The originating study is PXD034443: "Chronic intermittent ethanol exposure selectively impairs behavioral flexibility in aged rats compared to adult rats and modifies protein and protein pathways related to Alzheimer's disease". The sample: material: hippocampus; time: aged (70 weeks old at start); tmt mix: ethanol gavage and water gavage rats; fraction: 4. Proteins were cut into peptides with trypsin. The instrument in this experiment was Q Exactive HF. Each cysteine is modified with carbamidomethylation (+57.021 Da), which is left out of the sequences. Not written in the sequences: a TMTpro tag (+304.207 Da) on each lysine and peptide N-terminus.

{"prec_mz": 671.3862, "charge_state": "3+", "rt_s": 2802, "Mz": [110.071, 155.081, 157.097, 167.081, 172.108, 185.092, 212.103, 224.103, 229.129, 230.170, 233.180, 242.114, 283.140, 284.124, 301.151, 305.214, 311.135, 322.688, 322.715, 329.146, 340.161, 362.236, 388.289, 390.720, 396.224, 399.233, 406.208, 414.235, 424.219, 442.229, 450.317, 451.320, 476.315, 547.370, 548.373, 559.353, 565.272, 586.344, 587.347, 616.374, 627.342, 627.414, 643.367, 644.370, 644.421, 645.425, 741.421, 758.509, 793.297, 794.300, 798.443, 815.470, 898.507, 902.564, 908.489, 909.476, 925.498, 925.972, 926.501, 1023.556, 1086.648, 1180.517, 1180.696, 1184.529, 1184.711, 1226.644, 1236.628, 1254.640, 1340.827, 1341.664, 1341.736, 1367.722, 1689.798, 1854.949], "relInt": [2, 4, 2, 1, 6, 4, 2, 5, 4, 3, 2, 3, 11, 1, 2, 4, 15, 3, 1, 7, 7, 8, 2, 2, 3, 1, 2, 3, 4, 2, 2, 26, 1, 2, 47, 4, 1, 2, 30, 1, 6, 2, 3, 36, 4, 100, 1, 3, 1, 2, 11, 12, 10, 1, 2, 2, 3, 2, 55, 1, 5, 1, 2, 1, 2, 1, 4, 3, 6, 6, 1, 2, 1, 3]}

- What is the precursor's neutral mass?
  Result 2011.137 Da; calc: (m/z − 1.00728) × 3.

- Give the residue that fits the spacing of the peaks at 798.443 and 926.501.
  The distance between the peaks is 128.058, which fits the residue mass of glutamine (Q), 128.059.

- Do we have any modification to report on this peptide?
  Modifications to report: none.

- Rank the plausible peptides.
  GPQGPGQPSGSLPPK, 0.99

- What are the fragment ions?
  y1 +K 451.320, y2 +P 548.373, y3 +P 645.425, y4 +L 758.509, y6 +GS 902.564, y8 +PS 1086.648, b1 +G 362.236, b3 +PQ 587.347, b4 +G 644.370, b5 +P 741.421, b6 +G 798.443, b7 +Q 926.501, b8 +P 1023.556, b11 +SGS 1254.640, b12 +L 1367.722, y3-H2O 627.414, b4-NH3 627.342, b7-H2O 908.489, b7-NH3 909.476, b11-H2O 1236.628, a3 559.353, a4 616.374, a7 898.507, a11 1226.644, int. GP 155.081, int. PS-CO 157.097, int. PS-H2O 167.081, int. PS 185.092, int. GPG 212.103, int. PSG-H2O 224.103, int. PSG 242.114, int. PQG 283.140, int. PSGS 329.146, int. QGPG 340.161, int. PSGSL 442.229, int. PQGPGQ 565.272, whole tag 305.214

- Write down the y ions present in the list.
  y1, y2, y3, y4, y6 and y8.